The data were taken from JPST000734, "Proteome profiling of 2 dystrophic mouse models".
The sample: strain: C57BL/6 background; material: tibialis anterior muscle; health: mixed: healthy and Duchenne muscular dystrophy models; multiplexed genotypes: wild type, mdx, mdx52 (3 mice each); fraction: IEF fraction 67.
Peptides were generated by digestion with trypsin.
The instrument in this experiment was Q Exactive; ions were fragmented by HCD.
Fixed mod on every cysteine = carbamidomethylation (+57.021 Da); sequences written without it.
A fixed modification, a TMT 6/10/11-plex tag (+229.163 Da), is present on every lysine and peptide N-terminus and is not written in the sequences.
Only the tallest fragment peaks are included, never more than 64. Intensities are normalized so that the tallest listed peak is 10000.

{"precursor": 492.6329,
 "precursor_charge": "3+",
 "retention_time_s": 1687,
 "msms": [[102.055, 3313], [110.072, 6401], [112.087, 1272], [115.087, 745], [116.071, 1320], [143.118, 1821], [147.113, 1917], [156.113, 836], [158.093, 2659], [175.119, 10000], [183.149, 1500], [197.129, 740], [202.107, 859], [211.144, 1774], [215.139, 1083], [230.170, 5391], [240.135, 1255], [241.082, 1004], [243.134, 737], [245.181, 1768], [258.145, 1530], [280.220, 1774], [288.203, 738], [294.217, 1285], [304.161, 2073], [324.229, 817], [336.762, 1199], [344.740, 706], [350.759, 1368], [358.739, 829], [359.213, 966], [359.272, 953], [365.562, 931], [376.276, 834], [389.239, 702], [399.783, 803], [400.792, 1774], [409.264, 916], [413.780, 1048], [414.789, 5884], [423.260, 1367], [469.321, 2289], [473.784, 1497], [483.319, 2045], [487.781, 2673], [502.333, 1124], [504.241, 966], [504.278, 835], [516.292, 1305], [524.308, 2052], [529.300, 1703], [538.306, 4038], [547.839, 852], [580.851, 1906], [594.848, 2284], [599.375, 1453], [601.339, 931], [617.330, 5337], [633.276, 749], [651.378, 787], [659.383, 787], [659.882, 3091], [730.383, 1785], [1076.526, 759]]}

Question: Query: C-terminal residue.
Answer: Arginine, R.

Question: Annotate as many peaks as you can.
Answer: {"102.055": "immonium E", "112.087": "immonium R-NH3", "158.093": "y1-NH3", "175.119": "y1", "230.170": "whole tag", "288.203": "y2", "294.217": "b1 2+", "358.739": "b2 2+", "423.260": "b3 2+", "487.781": "b4 2+", "502.333": "y4", "529.300": "b5-H2O 2+", "538.306": "b5 2+", "594.848": "b6 2+"}

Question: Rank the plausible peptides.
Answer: KEEETLLR [99%]